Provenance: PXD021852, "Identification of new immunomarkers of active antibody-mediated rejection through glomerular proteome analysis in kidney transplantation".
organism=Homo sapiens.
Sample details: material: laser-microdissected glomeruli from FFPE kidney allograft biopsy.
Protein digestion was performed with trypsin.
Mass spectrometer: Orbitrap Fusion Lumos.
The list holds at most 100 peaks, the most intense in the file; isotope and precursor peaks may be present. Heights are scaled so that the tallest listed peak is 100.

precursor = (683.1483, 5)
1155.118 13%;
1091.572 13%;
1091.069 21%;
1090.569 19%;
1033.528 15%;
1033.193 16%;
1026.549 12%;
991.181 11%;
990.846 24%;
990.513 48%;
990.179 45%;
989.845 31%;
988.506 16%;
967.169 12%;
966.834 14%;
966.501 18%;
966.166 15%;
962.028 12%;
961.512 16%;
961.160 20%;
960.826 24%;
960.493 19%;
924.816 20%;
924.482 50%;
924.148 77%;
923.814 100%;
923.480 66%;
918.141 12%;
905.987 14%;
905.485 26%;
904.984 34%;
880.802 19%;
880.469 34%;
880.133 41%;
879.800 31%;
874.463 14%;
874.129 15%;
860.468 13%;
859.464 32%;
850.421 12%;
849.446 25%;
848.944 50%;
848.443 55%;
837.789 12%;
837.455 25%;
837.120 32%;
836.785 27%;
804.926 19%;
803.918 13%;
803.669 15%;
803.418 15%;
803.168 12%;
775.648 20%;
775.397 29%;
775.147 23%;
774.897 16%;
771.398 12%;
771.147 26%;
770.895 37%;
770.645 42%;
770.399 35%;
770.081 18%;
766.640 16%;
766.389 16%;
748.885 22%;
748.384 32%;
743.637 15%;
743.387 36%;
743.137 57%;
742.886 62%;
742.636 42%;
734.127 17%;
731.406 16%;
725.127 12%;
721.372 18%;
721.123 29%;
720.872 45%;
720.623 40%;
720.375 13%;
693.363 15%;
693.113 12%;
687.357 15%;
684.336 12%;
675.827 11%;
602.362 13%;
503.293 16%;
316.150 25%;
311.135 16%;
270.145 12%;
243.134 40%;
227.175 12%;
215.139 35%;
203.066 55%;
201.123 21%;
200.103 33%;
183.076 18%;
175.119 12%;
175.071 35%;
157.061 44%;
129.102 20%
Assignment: SDLEAQMESLKEELLSLKQNHEQEVNTLR (99%)
Mods: none
Formula: C143H239N41O53S
Calculated monoisotopic mass: 3410.6988 Da
Source protein: Keratin, type I cuticular Ha3-II (KRT33B, Q14525)
Residues: 174-202
Organism: Homo sapiens
Order not fixed by the main ion series: S1-D2, S9-L10, E12-L14, K18-H21, N26-L28
Interpreted peaks: a2 (175.07); y1 (175.12); b2 (203.07); b3 (316.15); y4 (503.29); y5 (602.36); y11-NH3 2+ (675.83); y6 (731.41); y12 2+ (748.38); y12 2+ 13C (748.89); y19 3+ (770.08); y13 2+ (804.93); y21 3+ (836.79); y21 3+ 13C (837.12); y21 3+ 13C2 (837.46); y21 3+ 13C3 (837.79); y14 2+ (848.44); y14 2+ 13C (848.94); y14 2+ 13C2 (849.45); y7 (859.46); y7 13C (860.47); y22 3+ (879.80); y22 3+ 13C (880.13); y22 3+ 13C2 (880.47); y22 3+ 13C3 (880.80); y15 2+ (904.98); y15 2+ 13C (905.49); y15 2+ 13C2 (905.99); y23 3+ (923.48); y23 3+ 13C (923.81); y23 3+ 13C2 (924.15); y23 3+ 13C3 (924.48); y24 3+ (966.17); y24 3+ 13C (966.50); y24 3+ 13C2 (966.83); y24 3+ 13C3 (967.17); y8 (988.51); y25 3+ (989.85); y25 3+ 13C (990.18); y25 3+ 13C2 (990.51); y25 3+ 13C3 (990.85); y18 2+ (1090.57); y18 2+ 13C (1091.07); y18 2+ 13C2 (1091.57)